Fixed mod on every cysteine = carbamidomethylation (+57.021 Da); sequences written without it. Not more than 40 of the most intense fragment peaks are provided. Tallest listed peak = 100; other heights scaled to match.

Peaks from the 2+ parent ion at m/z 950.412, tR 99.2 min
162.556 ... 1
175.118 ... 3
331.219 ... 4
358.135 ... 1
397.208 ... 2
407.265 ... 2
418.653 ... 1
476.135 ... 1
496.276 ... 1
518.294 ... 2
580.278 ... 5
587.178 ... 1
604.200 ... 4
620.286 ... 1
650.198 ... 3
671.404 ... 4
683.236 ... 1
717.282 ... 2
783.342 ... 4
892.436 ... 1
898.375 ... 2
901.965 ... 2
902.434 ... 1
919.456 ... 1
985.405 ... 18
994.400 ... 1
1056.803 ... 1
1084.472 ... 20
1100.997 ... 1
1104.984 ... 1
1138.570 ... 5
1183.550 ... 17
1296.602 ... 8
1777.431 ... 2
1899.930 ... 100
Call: DMDNQIVVSDYAQMDR, 0.99
Matched intensity: 36%
Bonds covered: 9 of 15
Cleavage: one end was not made by the enzyme
Order not fixed by the main ion series: D1-N4, A12-D15
Marked peaks:
y1 175.12
internal-DNQ 358.14
b4 476.14
b5-NH3 587.18
b5 604.20
y5 620.29
b6 717.28
y6 783.34
y7 898.38
y8 985.41
y9 1084.47
y10 1183.55
y11 1296.60

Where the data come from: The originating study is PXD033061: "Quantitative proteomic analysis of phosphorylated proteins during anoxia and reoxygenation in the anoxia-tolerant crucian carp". Taxonomy: Carassius carassius. Sample details: material: brain; extract: phosphopeptides (TiO2 enrichment). enzyme=trypsin. Mass spectrometer used: Q Exactive.